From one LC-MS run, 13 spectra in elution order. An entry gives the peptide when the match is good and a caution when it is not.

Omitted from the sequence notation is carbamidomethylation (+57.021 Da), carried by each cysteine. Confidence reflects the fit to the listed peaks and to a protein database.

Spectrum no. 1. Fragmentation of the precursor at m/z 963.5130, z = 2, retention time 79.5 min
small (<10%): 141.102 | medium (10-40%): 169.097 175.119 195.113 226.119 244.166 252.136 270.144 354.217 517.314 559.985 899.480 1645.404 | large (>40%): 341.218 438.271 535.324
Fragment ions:
y3: 341.22
y5: 535.32
y4: 438.27
y2: 244.17
b2: 169.10
b3: 270.14
b3-H2O: 252.14
internal PP: 195.11
internal PAG: 226.12
a2: 141.10
Possible sequences:
* PATVDGGAAGAAAPAGGVPPPPK, 90%
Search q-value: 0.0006 | Observed mass: 1925.011 Da

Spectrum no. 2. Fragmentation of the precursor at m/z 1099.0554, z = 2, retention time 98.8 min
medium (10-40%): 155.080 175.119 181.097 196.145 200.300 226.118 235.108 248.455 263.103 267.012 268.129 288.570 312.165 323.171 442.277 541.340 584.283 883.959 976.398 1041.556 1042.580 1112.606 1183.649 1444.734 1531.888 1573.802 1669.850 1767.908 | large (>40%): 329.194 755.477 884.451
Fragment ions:
y3: 329.19
y7: 755.48
y19: 1669.85
y20^2: 883.96
y4: 442.28
y1: 175.12
y12: 1112.61
y16: 1444.73
internal PG: 155.08
internal PPGA: 323.17
y13: 1183.65
y3-NH3: 312.17
y5: 541.34
internal PGA: 226.12
Possible sequences:
* SGSPTPPGASSSAAGGGDITVLPGR selected as M+1, 90%
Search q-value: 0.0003 | Observed mass: 2196.096 Da (M+1 peak)

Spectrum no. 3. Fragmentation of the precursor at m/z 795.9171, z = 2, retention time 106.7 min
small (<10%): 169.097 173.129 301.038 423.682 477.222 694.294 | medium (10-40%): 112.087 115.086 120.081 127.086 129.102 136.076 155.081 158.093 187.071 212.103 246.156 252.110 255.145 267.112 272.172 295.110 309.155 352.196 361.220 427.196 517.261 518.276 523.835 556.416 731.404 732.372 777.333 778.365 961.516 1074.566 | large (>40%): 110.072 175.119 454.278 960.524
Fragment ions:
y1: 175.12
y9: 960.52
H immonium: 110.07
F immonium: 120.08
y1-NH3: 158.09
internal NP: 212.10
y10: 1074.57
b2: 155.08
b4: 309.16
internal HN: 252.11
R-NH3 immonium: 112.09
y3: 361.22
a2: 127.09
internal PGAHN: 477.22
Possible sequences:
* PGPGAHNPNFGALSVR, 90%
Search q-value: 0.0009 | Observed mass: 1589.820 Da | Peptide ends: one end was not made by the enzyme

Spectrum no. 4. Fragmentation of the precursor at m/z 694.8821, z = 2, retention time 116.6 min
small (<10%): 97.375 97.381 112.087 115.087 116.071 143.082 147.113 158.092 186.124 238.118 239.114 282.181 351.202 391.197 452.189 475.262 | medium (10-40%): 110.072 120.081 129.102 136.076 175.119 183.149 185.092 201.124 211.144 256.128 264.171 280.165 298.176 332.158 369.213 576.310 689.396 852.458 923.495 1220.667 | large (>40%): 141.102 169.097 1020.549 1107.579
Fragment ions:
b2: 169.10
a2: 141.10
y10: 1020.55
y11: 1107.58
internal PI-CO: 183.15
y1: 175.12
y8: 852.46
b3-H2O: 264.17
internal PI: 211.14
internal PAY: 332.16
internal PIS: 298.18
y7: 689.40
y6: 576.31
internal SPA: 256.13
y12: 1220.67
y9: 923.50
Y immonium: 136.08
b4: 369.21
internal IS: 201.12
internal PIS-H2O: 280.17
internal SP: 185.09
y1-NH3: 158.09
b3: 282.18
internal SPA-H2O: 238.12
b4-H2O: 351.20
y5: 475.26
internal AA-CO: 115.09
R-NH3 immonium: 112.09
internal AA: 143.08
Possible sequences:
* APISPAYLTSAAAR, 99%
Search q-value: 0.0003 | Observed mass: 1387.750 Da | Peptide ends: one end was not made by the enzyme

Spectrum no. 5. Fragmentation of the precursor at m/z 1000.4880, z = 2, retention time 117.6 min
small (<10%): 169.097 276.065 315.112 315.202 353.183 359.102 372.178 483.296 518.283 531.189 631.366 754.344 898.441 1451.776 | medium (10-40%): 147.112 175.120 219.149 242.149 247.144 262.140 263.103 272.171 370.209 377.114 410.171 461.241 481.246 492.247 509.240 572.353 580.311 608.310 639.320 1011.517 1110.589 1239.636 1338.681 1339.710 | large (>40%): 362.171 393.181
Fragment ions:
y13: 1338.68
y5: 572.35
y12: 1239.64
y2: 272.17
y1: 175.12
y10: 1011.52
y11: 1110.59
y9: 898.44
b3-H2O: 315.11
y14: 1451.78
y4-H2O: 483.30
b5-H2O: 531.19
Possible sequences:
* ATCDTIVEVLN(-17.03)GGDATKPR, 70%
Observed mass: 1998.961 Da

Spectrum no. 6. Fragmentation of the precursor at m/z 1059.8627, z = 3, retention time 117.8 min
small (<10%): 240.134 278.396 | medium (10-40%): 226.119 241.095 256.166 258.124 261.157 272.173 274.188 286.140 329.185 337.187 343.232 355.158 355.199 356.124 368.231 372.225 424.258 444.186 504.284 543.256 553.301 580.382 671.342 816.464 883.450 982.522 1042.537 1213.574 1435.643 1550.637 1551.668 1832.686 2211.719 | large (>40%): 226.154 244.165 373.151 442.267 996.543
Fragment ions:
y2: 244.17
y2-H2O: 226.15
b3: 373.15
y4: 442.27
y4-H2O: 424.26
internal PKAA: 368.23
internal PKAALV: 580.38
y10-CH4SO: 982.52
y9-CH4SO: 883.45
y5-H2O: 553.30
b5: 543.26
internal DAV: 286.14
b4: 444.19
b12: 1435.64
b2: 258.12
internal AAL: 256.17
Possible sequences:
* WADAVYDKEEVEDPKAALVVSM(+15.99)AAEPTPK selected as M+2, 90%
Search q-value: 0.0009 | Observed mass: 3176.566 Da (M+2 peak)

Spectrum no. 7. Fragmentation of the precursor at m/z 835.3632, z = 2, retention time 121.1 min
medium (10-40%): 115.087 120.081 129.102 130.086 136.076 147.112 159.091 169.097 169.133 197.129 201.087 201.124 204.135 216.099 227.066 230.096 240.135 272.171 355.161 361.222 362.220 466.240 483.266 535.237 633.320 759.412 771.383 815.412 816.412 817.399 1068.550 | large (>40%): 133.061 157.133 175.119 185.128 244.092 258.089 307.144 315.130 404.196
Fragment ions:
y3: 404.20
b2: 244.09
y2: 307.14
b3: 315.13
y1-H2O: 129.10
F immonium: 120.08
b2-NH3: 227.07
y4: 535.24
y1-NH3: 130.09
y1: 147.11
a2: 216.10
Possible sequences:
* DQAEQFESSIMPCK, 85%
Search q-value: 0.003 | Observed mass: 1668.712 Da | Peptide ends: one end was not made by the enzyme

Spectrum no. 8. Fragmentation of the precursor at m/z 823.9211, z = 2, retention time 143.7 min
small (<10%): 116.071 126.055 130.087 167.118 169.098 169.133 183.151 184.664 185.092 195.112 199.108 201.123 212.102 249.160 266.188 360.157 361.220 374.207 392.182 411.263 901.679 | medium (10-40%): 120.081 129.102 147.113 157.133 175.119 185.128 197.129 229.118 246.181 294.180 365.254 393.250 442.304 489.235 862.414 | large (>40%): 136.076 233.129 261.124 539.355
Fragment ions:
y5: 539.36
a2: 233.13
b2: 261.12
Y immonium: 136.08
internal PPV: 294.18
internal PPVV: 393.25
internal PV: 197.13
F immonium: 120.08
y1-H2O: 129.10
b4: 489.24
y4: 442.30
y1: 147.11
y2: 246.18
internal LD: 229.12
y1-NH3: 130.09
internal FDP: 360.16
b3: 374.21
internal PP: 195.11
internal PP-CO: 167.12
internal YLD: 392.18
internal PV-CO: 169.13
internal LD-CO: 201.12
Possible sequences:
* PYLDVEEFDPPVVK, 99%
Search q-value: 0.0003 | Observed mass: 1645.828 Da

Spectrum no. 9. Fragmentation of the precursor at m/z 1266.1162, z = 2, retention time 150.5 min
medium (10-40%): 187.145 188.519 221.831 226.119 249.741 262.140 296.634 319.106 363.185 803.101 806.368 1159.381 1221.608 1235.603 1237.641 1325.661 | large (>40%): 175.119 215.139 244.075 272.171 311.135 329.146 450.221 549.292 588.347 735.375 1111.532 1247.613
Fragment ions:
y4: 450.22
y5: 549.29
y6: 735.38
y10: 1111.53
y12: 1325.66
b3: 319.11
y3: 363.19
y2: 262.14
Possible sequences:
* SACTLSTDGLTVTLTTSSWVSTDK, 90%
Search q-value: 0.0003 | Observed mass: 2530.218 Da | Peptide ends: one end was not made by the enzyme

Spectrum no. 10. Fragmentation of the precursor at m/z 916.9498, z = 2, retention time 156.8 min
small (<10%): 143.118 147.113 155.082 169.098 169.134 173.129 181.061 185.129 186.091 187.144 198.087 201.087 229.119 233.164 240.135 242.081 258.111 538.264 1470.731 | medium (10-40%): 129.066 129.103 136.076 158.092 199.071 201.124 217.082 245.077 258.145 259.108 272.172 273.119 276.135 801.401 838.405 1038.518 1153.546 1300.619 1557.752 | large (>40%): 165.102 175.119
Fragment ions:
y1: 175.12
y9: 1038.52
b2: 276.14
y11: 1300.62
y10: 1153.55
internal SGL: 258.15
y14: 1557.75
b2-NH3: 259.11
y7: 838.41
y2-NH3: 273.12
y1-NH3: 158.09
internal SL: 201.12
y4: 538.26
y13: 1470.73
internal SGL-H2O: 240.14
internal SL-CO: 173.13
Possible sequences:
* FQSGLFDSLSNVTFDR, 99%
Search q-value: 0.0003 | Observed mass: 1831.885 Da | Peptide ends: one end was not made by the enzyme

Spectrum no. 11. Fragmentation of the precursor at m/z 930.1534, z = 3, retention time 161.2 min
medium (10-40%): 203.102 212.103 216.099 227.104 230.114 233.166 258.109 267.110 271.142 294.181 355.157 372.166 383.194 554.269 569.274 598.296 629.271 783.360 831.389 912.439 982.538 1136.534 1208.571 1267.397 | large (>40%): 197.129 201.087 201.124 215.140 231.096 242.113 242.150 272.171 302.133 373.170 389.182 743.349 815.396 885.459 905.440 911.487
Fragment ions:
b4: 373.17
b2: 231.10
b3: 302.13
y8: 911.49
internal ALG: 242.15
b12: 1136.53
y9: 982.54
internal SAA-H2O: 212.10
internal SAA: 230.11
a2: 203.10
y5: 598.30
b4-H2O: 355.16
Possible sequences:
* TEAALGADHAQALTSAANLASLLQEHGK, 90%
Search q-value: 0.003 | Observed mass: 2787.438 Da | Peptide ends: one end was not made by the enzyme

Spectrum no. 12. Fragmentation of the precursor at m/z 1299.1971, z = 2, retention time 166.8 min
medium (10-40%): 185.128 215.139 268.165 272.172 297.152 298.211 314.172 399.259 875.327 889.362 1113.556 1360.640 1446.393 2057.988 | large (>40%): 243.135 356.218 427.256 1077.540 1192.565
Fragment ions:
y10: 1077.54
b2: 243.14
y11: 1192.57
b3: 356.22
b4: 427.26
a2: 215.14
internal PAV: 268.17
a4: 399.26
internal LAL: 298.21
internal ELA: 314.17
internal LA: 185.13
Possible sequences:
* LELALPAVTTINPAN(+0.98)GCPSSLTLSR selected as M+1, 90%
Observed mass: 2596.380 Da (M+1 peak)

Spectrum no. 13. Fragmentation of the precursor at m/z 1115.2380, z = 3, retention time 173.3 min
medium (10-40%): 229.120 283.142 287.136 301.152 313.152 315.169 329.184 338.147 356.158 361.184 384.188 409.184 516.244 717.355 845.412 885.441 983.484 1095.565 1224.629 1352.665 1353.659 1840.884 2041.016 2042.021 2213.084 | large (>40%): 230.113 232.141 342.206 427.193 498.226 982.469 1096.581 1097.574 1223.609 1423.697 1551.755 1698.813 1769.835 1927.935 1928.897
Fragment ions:
y15: 1551.76
y19: 1927.94
y16: 1698.81
y8: 982.47
y11: 1223.61
internal SAA: 230.11
y2: 232.14
y13: 1423.70
b6-H2O: 427.19
b7-H2O: 498.23
y18: 1840.88
y7: 845.41
y20 isotope: 2042.02
y12 isotope: 1353.66
y3: 361.18
y12: 1352.67
internal VE: 229.12
y6: 717.36
internal VSN-H2O: 283.14
b5-H2O: 356.16
y9: 1095.57
b7: 516.24
internal SAAV: 329.18
y22: 2213.08
y20: 2041.02
b4: 287.14
internal VSN: 301.15
y17^2: 885.44
internal NSL: 315.17
Possible sequences:
* GSAASAAVSNSLLTALSAAFGAAEGALHQQVEEGR selected as M+2, 90%
* GSAASAAVSN(+0.98)SLLTALSAAFGAAEGALHQQVEEGR selected as M+1, 5%
The extra dalton could be deamidation or an isotope peak.
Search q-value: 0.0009 | Observed mass: 3342.692 Da (M+2 peak)

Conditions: The sample under study is from Chlamydomonas reinhardtii. The study characterises the ciliary glycocalyx of Chlamydomonas reinhardtii, whose main component is the mucin-like glycoprotein FMG1B, using cryo-EM, cryo-ET and proteomics, and compares wild type with fmg1b and fmg1a-fmg1b mutants. The runs deposited here are in-source CID LC-MS/MS analyses of isolated cilia from the wild-type strain, used to identify N-glycosites of FMG1B. Conditions of this sample: strain: M32; genotype: wild type; material: isolated cilia. The peptides come from proteins digested with trypsin. Acquired on Q Exactive HF with HCD.